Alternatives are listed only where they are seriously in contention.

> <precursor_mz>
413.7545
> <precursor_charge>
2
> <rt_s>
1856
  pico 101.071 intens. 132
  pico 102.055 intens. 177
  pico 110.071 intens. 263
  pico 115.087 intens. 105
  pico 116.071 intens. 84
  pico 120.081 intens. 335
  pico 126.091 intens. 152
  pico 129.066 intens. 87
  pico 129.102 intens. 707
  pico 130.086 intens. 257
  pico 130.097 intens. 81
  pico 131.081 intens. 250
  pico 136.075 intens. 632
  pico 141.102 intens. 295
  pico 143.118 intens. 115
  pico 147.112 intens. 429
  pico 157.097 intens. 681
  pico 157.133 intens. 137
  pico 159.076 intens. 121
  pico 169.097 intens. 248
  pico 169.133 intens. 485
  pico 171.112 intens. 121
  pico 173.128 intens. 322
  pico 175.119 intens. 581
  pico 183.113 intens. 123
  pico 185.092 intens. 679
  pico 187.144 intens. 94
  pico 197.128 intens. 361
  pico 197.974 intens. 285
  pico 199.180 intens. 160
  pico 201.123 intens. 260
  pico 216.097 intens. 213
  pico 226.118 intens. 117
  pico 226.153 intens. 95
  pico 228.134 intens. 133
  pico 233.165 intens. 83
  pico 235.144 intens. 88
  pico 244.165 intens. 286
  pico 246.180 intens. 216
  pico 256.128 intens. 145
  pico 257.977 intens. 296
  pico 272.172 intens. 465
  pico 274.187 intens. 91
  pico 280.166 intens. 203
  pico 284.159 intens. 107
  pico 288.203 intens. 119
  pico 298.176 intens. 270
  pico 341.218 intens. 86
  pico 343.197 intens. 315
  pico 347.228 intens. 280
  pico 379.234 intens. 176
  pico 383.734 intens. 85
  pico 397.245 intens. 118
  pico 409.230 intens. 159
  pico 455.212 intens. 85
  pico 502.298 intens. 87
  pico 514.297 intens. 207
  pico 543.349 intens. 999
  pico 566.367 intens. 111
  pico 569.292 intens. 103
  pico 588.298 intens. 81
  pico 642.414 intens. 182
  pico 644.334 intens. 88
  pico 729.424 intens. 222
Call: SPVPVTVK
Conf.: 99%
Modified residues: none
Molecular formula: C38H67N9O11
Monoisotopic mass: 825.4960 Da
Share of listed intensity explained: 34%
Cleavages seen: 5 of 7
Protein match: FLICE-associated huge protein, isoform A (FLASH, Q7K0L8)
Stretches of unproven order: S1-P2, P4-V5
Fragment matches:
129.10	y1-H2O
130.09	y1-NH3
147.11	y1
157.10	a2
185.09	b2
246.18	y2
280.17	internal-PVT-H2O
284.16	b3
298.18	internal-PVT
347.23	y3
397.25	internal-VPVT
543.35	y5
642.41	y6

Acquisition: The sample is from Drosophila melanogaster. Proteins were cut into peptides with trypsin. MS instrument: Q Exactive | fragmentation: HCD.